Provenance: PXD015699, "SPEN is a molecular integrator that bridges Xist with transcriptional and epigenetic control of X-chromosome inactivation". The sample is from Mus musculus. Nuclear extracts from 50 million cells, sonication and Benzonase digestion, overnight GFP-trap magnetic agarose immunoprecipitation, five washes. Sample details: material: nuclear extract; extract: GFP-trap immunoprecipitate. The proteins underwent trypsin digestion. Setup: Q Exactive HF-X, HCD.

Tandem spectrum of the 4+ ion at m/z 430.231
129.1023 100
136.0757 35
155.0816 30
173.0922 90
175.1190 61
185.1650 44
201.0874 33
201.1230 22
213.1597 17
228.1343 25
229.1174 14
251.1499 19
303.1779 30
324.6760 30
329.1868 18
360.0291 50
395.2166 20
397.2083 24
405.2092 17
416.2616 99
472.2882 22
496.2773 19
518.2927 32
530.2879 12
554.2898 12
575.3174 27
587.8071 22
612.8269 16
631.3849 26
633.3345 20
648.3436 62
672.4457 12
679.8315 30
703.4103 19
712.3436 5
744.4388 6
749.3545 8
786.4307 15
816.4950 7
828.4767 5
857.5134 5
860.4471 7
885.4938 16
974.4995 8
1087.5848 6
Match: AEPPVHLNGAVHVSYK, firm
Matched intensity: 32%
Bond coverage: 8 of 15
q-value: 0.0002
Protein: NAD-dependent protein deacylase sirtuin-6 (Sirt6, P59941)
Protein positions: 297-312
Protein's organism: Mus musculus
Neutral mass: 1716.895 Da
Residues whose order the peaks leave open: A1-E2, P3-V5, G9-V11, S14-K16
Ion assignments: y1-18 = 129.1023, Y immonium = 136.0757, a2 = 173.0922, b2 = 201.0874, int. GAV = 228.1343, y3 = 397.2083, y4 = 496.2773, y11(2+) = 612.8269, y5 = 633.3345, y8 = 860.4471, y9 = 974.4995, y10 = 1087.5848